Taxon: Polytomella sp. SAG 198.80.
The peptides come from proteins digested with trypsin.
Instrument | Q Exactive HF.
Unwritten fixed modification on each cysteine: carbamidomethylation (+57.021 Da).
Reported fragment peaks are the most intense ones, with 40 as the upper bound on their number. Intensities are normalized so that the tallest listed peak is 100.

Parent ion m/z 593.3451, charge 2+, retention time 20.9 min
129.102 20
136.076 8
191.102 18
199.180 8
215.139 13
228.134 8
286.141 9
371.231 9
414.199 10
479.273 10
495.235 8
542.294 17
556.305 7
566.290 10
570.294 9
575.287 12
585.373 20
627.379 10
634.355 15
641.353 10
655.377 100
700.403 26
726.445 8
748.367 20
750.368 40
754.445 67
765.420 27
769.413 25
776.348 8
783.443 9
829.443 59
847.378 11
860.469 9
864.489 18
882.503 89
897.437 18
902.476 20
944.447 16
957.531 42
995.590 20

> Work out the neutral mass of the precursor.
Subtract 1.00728 from the m/z and multiply the result by 2: 1184.676 Da.

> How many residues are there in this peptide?
Length: 12 residues.

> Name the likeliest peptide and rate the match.
IKEAGGVVQLTA [high, 99%]

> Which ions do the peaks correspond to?
191.10 is y2; 371.23 is b3; 556.31 is b6; 627.38 is a7; 655.38 is b7; 726.45 is a8; 754.45 is b8; 864.49 is b9-18; 882.50 is b9; 995.59 is b10

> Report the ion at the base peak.
The peak at m/z 655.377 is b7: the first 7 residues (IKEAGGV), charge 1+.